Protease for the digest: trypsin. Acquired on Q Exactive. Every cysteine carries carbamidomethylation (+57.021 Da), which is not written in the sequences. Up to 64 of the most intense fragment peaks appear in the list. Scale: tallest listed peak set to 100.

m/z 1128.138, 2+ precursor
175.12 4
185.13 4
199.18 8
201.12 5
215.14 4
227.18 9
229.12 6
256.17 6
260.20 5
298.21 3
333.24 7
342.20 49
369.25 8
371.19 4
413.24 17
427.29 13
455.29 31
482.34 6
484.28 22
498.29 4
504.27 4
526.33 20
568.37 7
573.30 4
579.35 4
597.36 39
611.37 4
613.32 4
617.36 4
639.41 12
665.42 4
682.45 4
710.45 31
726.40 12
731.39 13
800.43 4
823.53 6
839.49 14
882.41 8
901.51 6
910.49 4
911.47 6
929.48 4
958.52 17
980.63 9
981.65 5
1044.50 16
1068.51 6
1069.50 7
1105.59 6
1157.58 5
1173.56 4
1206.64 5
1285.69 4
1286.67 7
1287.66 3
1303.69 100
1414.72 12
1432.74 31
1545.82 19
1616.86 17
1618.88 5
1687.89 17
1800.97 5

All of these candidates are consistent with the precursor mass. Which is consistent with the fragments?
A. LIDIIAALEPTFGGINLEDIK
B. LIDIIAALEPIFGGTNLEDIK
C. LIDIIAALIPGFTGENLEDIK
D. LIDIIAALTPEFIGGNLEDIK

Answer A: LIDIIAALEPTFGGINLEDIK. Totals of matched b and y ions: 21 for A, 18 for B, 16 for C and 18 for D.

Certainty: 0.90
Peak labels: int(IA) 185.13; a2 199.18; int(ID-28) 201.12; b2 227.18; int(ID) 229.12; int(IAA) 256.17; y2 260.20; int(IIA) 298.21; b3 342.20; int(IIAA) 369.25; int(DIIA) 413.24; a4 427.29; b4 455.29; y4 504.27; b5 568.37; int(PTFGGI) 573.30; y5 617.36; b6 639.41; a7 682.45; b7 710.45; y6 731.39; b8 823.53; y8 901.51; y9 958.52; y10 1105.59; y11 1206.64; y12-18 1285.69; y12-17 1286.67; y12-17 13C 1287.66; y12 1303.69; y13-18 1414.72; y13 1432.74; y14 1545.82; y15 1616.86; y16 1687.89; y17 1800.97